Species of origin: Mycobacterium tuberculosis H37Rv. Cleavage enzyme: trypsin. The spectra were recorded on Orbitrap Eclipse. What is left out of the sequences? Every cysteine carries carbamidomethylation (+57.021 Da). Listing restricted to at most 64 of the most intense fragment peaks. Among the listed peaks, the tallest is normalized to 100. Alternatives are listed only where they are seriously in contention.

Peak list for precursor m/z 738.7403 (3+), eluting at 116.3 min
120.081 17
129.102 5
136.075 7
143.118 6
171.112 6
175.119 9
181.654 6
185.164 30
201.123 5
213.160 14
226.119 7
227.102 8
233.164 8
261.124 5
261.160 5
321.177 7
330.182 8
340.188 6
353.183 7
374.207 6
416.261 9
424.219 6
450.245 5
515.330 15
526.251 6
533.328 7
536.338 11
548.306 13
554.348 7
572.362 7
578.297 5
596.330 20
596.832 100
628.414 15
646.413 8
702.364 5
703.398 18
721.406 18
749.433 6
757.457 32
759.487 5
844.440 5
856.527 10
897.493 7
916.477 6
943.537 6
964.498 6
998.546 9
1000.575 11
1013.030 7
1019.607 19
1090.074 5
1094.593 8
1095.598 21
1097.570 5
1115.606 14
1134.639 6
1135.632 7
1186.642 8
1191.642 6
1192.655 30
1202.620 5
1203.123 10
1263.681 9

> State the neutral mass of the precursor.
2213.199 Da, i.e. (m/z − 1.00728) × 3.

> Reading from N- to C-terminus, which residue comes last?
Arginine, written R.

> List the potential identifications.
LFSLEVPEIADGSVEIVAVAR [confident, 99%]

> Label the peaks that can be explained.
120.081 immonium F, 175.119 y1, 233.164 a2, 261.160 b2, 330.182 b3-H2O, 340.188 internal-PEI, 416.261 y4, 515.330 y5, 526.251 internal-PEIAD, 628.414 y6, 757.457 y7, 856.527 y8, 1000.575 y10, 1115.606 y11, 1186.642 y12

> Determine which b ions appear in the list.
b2.